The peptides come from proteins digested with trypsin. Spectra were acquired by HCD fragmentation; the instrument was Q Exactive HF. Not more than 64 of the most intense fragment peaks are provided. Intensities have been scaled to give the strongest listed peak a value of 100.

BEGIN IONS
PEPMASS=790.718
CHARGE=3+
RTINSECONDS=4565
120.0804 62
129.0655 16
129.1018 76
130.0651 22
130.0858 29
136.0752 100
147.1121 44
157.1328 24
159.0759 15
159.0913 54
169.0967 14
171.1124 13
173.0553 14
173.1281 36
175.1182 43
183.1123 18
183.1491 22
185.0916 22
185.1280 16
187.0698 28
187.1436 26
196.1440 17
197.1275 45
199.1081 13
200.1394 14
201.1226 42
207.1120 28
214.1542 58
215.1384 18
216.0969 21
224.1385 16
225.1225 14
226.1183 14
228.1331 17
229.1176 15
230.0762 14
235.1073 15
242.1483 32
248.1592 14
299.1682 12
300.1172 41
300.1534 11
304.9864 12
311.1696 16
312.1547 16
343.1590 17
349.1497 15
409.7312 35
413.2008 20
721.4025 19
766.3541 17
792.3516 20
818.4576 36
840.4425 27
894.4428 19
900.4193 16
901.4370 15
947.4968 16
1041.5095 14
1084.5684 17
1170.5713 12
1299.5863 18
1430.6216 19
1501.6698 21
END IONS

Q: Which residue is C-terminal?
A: Lysine [K].

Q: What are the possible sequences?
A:
* QLSLEGAGLAMEEFKENTSSTK (prob. 99%)

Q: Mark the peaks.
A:
y1: 147.1121
y2: 248.1592
y7: 766.3541
y8: 894.4428
y9: 1041.5095
y10: 1170.5713
y11: 1299.5863
y12: 1430.6216
y13: 1501.6698
y17^2: 900.4193
b2: 242.1483
y1-18: 129.1018
y1-17: 130.0858
y3-18^2: 159.0913
b2-18: 224.1385
b2-17: 225.1225
b3-18: 311.1696
b3-17: 312.1547
a2: 214.1542
int. GAGL: 299.1682
int. LEG: 300.1534
imm F: 120.0804

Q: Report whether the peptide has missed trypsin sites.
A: Uncut after K15; total 1.

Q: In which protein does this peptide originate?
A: Synergin gamma (Synrg, Q5SV85), residues 742 to 763.

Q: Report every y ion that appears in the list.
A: y1, y2, y7, y8, y9, y10, y11, y12, y13 and y17.

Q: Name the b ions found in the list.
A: b2.